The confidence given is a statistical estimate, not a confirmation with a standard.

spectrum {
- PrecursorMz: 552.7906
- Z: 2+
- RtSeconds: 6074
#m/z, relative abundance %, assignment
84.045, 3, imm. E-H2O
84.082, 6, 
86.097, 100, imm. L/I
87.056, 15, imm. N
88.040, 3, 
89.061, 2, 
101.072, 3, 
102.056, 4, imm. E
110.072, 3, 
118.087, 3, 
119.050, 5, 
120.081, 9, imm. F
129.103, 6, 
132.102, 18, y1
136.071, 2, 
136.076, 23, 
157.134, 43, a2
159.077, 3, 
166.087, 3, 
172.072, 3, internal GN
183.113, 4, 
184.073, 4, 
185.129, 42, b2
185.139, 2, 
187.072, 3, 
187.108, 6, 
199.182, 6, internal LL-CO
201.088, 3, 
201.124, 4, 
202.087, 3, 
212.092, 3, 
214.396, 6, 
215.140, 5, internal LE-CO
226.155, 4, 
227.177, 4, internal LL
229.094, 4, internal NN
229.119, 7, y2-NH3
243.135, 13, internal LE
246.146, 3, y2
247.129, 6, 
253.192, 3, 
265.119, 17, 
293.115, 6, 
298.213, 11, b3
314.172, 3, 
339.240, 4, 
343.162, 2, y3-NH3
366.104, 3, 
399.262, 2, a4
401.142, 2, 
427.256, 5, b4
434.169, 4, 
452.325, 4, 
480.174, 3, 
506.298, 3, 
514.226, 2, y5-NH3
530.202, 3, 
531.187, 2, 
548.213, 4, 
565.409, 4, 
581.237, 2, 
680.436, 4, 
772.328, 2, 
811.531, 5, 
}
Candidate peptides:
* ALLEFGNNNL	98%
PTMs: none; Elemental formula: C49H77N13O16; Mass error: +5.0 ppm; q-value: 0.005; Precursor neutral mass: 1103.567 Da

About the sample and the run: The sample originates from Homo sapiens. Sample details: strain: HAP1; material: cultured cells; extract: HLA class I immunopeptides (W6/32 immunoprecipitation). Take into account that no protease digestion was applied to these peptides. How were the spectra acquired? On Q Exactive HF, using HCD.